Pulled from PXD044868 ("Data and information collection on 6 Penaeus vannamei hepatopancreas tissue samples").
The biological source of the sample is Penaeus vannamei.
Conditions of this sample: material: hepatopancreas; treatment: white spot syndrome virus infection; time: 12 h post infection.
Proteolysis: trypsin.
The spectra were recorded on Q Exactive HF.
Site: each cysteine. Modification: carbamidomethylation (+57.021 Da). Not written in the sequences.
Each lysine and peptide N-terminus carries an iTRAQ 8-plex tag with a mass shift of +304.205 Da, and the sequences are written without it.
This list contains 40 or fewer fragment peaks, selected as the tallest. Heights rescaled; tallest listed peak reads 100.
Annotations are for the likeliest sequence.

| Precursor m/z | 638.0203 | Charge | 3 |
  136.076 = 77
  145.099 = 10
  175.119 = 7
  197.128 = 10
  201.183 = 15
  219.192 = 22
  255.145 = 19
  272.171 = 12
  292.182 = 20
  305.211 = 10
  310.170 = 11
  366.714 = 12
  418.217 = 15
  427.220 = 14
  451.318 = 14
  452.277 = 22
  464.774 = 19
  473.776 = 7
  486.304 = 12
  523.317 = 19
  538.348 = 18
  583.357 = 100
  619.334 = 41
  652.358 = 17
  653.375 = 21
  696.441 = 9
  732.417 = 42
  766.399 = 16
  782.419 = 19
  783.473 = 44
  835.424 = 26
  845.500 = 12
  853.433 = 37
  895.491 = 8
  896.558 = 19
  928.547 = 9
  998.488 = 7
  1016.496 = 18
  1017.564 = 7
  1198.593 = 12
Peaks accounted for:
| m/z | ion |
|---|---|
| 175.119 | y1 |
| 272.171 | y2 |
| 486.304 | y4 |
| 583.357 | y5 |
| 292.182 | y5++ |
| 696.441 | y6 |
| 783.473 | y7 |
| 896.558 | y8 |
| 452.277 | b1 |
| 523.317 | b2 |
| 652.358 | b3 |
| 766.399 | b4 |
| 853.433 | b5 |
| 1016.496 | b6 |
| 255.145 | y2-NH3 |
| 835.424 | b5-H2O |
| 998.488 | b6-H2O |
| 1198.593 | b8-H2O |
| 136.076 | Y immonium |
| 305.211 | intact tag |
Peptide matches: {"FAENSYLSLPTLPR": 0.99}
Theoretical neutral mass: 1911.0409 Da
Error: -0.9 ppm
Matched intensity: 61%
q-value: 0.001
Protein match: Putative basement membrane-specific heparan sulfate proteoglycan core protein isoform X11 (C7M84_005268, A0A3R7SUV3)
Position in protein: 1756-1769
Taxon: Penaeus vannamei
Measured neutral mass: 1911.039 Da
Order not shown by the fragments: T11-L12